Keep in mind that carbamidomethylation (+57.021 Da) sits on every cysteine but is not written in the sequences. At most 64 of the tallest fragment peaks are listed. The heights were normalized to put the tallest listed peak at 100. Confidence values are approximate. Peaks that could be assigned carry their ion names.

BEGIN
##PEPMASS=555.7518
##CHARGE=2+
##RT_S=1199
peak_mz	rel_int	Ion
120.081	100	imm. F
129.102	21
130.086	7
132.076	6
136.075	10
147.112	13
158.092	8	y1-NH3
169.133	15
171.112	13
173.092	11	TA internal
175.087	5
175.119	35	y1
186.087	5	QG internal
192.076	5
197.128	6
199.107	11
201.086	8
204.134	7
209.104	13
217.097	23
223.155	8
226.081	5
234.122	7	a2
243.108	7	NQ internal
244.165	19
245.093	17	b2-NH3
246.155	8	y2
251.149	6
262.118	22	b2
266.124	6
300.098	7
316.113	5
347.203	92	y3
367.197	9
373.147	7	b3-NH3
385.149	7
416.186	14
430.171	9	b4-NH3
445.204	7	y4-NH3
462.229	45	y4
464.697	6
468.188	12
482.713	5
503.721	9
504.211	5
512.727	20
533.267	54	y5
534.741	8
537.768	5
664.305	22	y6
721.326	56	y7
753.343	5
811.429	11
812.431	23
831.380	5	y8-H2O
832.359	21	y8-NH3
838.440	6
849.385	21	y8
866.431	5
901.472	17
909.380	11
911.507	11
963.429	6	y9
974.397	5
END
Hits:
#1 FNQGMAN[+0.9840]TAR - almost certain, 99%
Modifications: deamidation on N7; Elemental formula: C45H71N15O16S; Monoisotopic mass: 1109.4924 Da; Precursor error: -3.0 ppm; Intensity explained: 58%; Backbone bonds with an ion: 9 of 9; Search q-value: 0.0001; Source protein: Protein disulfide isomerase Creld2 (Creld2, Q9CYA0); Protein positions: 39-48; Protein's organism: Mus musculus; Measured neutral mass: 1109.489 Da; Order not shown by the fragments: none

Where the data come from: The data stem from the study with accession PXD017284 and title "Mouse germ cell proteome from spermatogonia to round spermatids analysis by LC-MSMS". The sample under study is from Mus musculus. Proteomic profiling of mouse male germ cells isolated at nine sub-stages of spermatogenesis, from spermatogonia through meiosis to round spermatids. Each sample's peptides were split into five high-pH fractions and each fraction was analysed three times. Conditions of this sample: material: male germ cells; time: round spermatids; fraction: fraction 1. The protease used was trypsin. Instrument: Q Exactive HF, HCD.